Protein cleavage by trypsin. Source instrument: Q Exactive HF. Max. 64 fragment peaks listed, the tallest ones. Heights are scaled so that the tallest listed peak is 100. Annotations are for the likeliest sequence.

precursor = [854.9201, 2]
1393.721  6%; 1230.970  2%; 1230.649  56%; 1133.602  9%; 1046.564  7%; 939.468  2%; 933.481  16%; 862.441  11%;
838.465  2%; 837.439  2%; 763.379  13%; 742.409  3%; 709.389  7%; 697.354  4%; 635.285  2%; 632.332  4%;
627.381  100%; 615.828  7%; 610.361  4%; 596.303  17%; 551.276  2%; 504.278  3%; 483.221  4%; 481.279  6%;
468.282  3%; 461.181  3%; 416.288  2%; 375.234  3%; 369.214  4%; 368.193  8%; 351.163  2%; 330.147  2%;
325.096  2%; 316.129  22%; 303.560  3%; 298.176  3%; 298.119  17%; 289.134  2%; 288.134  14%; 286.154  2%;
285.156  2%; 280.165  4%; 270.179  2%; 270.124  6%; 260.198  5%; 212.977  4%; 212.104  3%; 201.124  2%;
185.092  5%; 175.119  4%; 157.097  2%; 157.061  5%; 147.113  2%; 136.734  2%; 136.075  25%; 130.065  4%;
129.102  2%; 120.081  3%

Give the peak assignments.
1230.65 is y11; 136.08 is immonium Y; 316.13 is b2; 298.12 is b2-H2O; 933.48 is y8; 288.13 is a2; 763.38 is y6; 862.44 is y7; 1133.60 is y10; 615.83 is y11^2; 1046.56 is y9; 1393.72 is y12; 185.09 is int(PS); 175.12 is y1; 280.17 is int(PSL-H2O); 369.21 is int(PSLA); 632.33 is y5; 697.35 is y12^2; 504.28 is y4; 375.23 is y3; 298.18 is int(PSL); 461.18 is b3-H2O; 468.28 is int(PSLAV); 157.10 is int(PS-CO); 201.12 is int(SL)

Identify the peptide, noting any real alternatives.
EWYPSLAVMQESLR, 0.99

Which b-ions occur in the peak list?
b2.

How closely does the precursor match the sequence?
By calculation the m/z is 854.9218, which means an error of -2.0 ppm.

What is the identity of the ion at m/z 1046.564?
For m/z 1046.564, the assignment is y9: the last 9 residues (LAVMQESLR), charge 1+.

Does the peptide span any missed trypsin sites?
Zero.